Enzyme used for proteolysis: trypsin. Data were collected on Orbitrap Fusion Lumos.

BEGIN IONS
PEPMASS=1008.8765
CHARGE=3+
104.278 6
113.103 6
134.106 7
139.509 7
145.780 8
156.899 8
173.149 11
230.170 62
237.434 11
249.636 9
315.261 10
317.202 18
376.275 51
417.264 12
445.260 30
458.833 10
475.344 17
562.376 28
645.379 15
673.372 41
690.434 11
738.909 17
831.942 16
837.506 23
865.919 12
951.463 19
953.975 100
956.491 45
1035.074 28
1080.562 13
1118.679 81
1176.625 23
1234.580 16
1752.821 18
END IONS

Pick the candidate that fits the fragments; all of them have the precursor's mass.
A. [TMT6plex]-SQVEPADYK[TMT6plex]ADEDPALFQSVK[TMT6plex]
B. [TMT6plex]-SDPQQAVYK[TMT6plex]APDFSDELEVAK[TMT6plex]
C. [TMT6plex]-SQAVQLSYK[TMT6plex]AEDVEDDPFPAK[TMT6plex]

Answer: A
Counting the matched b and y ions gives 15 for A, 2 for B and 3 for C.

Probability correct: 0.99
Fragment annotation:
mz,ion
376.275,y1
475.344,y2
562.376,y3
690.434,y4
837.506,y5
1118.679,y8
1035.074,y14^2+
1176.625,y17^2+
317.202,b1
445.260,b2
673.372,b4
956.491,b7
738.909,b9^2+
831.942,b11^2+
953.975,b13^2+
417.264,a2
645.379,a4
230.170,tag ion